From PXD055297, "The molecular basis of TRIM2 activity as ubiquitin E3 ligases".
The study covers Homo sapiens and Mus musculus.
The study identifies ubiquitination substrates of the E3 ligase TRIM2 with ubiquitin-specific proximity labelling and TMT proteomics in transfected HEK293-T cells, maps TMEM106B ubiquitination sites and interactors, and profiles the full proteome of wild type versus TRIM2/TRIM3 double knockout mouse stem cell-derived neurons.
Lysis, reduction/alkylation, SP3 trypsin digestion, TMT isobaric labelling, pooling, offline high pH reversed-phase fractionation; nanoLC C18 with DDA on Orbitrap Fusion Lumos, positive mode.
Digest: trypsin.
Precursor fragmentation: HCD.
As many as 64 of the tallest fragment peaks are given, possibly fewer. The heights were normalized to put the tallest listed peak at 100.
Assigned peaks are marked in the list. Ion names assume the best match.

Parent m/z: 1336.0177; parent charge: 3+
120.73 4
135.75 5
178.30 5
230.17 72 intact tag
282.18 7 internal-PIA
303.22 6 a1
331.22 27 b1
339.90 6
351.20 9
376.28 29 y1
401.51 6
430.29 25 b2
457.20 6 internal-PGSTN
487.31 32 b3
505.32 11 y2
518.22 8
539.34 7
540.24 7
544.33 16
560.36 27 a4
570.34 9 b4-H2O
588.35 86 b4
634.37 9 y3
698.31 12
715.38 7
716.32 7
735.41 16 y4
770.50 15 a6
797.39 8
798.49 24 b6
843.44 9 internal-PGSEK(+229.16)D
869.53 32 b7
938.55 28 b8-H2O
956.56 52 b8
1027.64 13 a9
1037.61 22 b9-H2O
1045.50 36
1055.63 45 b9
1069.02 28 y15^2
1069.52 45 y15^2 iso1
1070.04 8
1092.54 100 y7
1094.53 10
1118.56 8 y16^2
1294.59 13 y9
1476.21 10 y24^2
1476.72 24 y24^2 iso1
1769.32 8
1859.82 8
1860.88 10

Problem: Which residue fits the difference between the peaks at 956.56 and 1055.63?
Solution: Difference 99.07, in line with valine (V) (residue mass 99.07).

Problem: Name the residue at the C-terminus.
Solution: Lysine (K).

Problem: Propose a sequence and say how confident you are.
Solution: (+229.16)-TVGTPIASVPGSTNTGTVPGSEK(+229.16)DSDPMETEEK(+229.16) [99%]

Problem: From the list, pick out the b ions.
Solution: b1, b2, b3, b4, b6, b7, b8 and b9.

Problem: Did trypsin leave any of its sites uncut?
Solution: Missed cleavage count: 1; located after K23.

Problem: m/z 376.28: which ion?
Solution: For m/z 376.28, the assignment is y1: the last residue (K), charge 1+.